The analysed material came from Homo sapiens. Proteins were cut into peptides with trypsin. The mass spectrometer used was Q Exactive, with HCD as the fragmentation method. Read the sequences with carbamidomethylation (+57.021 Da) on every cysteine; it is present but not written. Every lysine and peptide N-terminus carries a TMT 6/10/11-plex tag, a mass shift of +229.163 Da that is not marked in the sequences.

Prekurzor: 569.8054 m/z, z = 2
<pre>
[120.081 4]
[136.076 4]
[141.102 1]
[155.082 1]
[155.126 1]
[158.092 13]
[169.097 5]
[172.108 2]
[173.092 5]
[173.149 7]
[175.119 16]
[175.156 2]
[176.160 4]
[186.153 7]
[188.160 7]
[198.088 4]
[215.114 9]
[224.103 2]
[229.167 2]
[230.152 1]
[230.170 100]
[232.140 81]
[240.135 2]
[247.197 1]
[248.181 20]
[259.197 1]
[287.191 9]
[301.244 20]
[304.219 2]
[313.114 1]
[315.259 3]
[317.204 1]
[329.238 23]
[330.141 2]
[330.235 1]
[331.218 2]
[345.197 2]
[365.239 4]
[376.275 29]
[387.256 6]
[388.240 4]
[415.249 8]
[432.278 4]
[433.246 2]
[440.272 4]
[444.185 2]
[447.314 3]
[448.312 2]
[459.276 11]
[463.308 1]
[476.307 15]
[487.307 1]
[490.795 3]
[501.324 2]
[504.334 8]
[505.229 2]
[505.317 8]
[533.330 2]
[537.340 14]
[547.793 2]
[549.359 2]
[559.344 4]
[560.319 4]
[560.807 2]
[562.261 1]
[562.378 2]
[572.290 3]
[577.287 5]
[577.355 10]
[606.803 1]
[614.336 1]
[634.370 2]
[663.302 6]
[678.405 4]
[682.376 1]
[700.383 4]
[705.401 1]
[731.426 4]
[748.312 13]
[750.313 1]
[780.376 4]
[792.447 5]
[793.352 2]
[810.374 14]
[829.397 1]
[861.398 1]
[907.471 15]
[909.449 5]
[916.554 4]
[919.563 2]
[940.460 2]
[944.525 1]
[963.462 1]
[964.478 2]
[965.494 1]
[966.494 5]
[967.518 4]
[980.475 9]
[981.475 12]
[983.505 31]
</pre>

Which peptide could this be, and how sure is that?
VFTTNN[Deamidated]GR, 99%

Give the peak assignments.
y(1)+ at 175.119, y(2)+ at 232.140, y(5)+ at 562.261, y(6)+ at 663.302, y(7)+ at 810.374, b(1)+ at 329.238, b(2)+ at 476.307, b(3)+ at 577.355, b(4)+ at 678.405, b(5)+ at 792.447, b(6)+ at 907.471, y(1)-NH3+ at 158.092, y(2)-NH3+ at 215.114, y(3)-NH3+ at 330.141, y(4)-NH3+ at 444.185, y(7)-NH3+ at 793.352, b(3)-H2O+ at 559.344, a(1)+ at 301.244, a(2)+ at 448.312, a(3)+ at 549.359, imm(F) at 120.081, intact tag at 230.170